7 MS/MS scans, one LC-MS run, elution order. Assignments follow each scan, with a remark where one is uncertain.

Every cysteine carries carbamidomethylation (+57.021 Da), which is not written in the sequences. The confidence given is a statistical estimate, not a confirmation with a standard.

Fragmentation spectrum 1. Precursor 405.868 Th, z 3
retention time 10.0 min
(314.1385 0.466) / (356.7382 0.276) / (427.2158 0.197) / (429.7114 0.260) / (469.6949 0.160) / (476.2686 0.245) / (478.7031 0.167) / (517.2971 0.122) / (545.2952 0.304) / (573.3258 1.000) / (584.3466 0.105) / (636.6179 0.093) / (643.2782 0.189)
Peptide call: RAT(ph)PHPSELK
Certainty: fair
Other contenders: none in contention
Assigned peaks:
ion	m/z
internal PSEL	427.2158
b8-H3PO4^2	429.7114
b8-H2O^2	469.6949
y4	476.2686
b8^2	478.7031
b5-H3PO4	545.2952
y5	573.3258
b5	643.2782

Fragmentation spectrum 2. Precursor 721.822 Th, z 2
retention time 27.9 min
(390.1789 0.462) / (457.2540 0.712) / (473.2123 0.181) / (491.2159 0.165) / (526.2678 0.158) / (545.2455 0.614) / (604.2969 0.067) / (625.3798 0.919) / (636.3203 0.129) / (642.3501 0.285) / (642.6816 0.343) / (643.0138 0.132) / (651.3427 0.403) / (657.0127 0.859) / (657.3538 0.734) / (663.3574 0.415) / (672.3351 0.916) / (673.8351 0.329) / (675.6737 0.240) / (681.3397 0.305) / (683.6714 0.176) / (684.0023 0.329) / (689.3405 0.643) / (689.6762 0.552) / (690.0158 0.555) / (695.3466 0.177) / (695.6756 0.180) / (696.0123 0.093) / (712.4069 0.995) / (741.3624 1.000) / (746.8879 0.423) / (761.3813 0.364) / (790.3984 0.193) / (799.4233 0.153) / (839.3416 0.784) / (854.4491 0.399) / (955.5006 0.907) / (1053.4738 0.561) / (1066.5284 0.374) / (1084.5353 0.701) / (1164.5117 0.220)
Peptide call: not identified

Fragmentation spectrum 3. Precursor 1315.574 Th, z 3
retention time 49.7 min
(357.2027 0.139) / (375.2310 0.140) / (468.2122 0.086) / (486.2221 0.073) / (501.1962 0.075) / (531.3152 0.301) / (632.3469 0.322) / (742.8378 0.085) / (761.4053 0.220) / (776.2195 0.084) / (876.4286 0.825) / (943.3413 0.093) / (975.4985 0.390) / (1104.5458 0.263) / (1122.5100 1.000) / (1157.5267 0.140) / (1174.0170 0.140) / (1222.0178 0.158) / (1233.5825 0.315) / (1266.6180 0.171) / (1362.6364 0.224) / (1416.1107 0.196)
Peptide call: no peptide assigned

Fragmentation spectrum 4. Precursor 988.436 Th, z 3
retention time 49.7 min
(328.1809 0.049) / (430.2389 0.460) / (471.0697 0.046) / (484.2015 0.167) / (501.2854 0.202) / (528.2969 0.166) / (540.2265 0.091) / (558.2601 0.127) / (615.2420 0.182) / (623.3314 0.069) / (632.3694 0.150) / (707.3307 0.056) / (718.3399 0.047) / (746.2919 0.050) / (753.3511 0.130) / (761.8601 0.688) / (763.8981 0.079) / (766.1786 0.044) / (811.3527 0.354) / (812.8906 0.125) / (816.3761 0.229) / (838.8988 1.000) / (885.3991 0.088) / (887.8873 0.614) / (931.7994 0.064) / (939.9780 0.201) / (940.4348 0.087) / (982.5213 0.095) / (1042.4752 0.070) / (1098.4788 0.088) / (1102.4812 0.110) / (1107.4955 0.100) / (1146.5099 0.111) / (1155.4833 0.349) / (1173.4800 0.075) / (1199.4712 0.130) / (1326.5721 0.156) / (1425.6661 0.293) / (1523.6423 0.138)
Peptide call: unknown

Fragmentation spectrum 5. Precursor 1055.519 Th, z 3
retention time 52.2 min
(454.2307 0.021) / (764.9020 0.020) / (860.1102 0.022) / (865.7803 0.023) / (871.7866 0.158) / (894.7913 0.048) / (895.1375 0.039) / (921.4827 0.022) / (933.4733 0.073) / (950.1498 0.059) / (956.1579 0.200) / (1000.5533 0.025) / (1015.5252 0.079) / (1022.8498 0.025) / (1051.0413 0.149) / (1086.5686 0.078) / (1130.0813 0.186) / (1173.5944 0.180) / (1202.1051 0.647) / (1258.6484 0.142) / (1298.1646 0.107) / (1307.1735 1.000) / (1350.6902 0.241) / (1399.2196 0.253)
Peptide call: SLS(ph)PSPLGSSAASTALERPSFLSQTGHGVSR
Certainty: fair
Other contenders: S(ph)LSPSPLGSSAASTALERPSFLSQTGHGVSR (speculative)
These differ only in where the modification sits.
Assigned peaks for the leading candidate:
ion	m/z
b5-H3PO4	454.2307
y14^2	764.9020
y17^2	921.4827
y19^2	1015.5252
precursor-H3PO4^3	1022.8498
y20^2	1051.0413
y21^2	1086.5686
y22^2	1130.0813
y23^2	1173.5944
y24^2	1202.1051
y25^2	1258.6484
y26-H2O^2	1298.1646
y26^2	1307.1735
y27^2	1350.6902
y28^2	1399.2196

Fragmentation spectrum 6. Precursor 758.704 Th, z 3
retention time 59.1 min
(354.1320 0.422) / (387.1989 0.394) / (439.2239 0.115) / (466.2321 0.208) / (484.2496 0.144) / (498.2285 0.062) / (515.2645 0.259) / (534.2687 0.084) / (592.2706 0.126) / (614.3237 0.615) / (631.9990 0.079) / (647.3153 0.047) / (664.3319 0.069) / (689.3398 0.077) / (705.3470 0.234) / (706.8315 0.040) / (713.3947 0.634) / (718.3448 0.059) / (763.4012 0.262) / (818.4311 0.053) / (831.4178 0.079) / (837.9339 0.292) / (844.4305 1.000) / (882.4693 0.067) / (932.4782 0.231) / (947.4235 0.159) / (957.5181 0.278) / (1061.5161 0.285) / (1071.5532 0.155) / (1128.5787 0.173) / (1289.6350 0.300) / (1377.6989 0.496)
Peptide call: QQNLPTVTS(ph)PGNLMVVQPDR
Certainty: good
Other contenders: none in contention
Matched intensity: 58%
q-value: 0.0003
Assigned peaks:
ion	m/z
y3	387.1989
b4-H2O	466.2321
b4	484.2496
y4-NH3	498.2285
y4	515.2645
y5	614.3237
b6-H2O	664.3319
y6	713.3947
b7-H2O	763.4012
y7	844.4305
b8	882.4693
y8	957.5181
y9	1071.5532
y10	1128.5787

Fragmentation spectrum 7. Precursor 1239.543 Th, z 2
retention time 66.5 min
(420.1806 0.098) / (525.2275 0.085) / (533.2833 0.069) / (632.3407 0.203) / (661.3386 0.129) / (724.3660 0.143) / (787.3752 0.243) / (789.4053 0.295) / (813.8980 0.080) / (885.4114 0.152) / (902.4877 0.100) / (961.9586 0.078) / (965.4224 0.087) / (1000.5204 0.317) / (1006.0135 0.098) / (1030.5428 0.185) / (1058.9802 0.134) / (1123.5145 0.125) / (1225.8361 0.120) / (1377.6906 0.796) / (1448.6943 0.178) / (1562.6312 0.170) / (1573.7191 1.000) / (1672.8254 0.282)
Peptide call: no confident match

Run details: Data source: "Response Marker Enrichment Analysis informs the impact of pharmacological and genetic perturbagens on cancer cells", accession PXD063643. Derived from Homo sapiens. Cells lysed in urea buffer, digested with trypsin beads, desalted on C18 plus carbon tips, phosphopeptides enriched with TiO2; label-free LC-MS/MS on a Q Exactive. Recorded for this sample: strain: MV4-11; material: acute myeloid leukaemia cell line cells; health: acute myeloid leukaemia; treatment: cytarabine; dose: 2 µM; time: 2 h; extract: phosphopeptide enrichment (TiO2). Cleavage enzyme: trypsin. Tandem mass spectra were obtained on Q Exactive.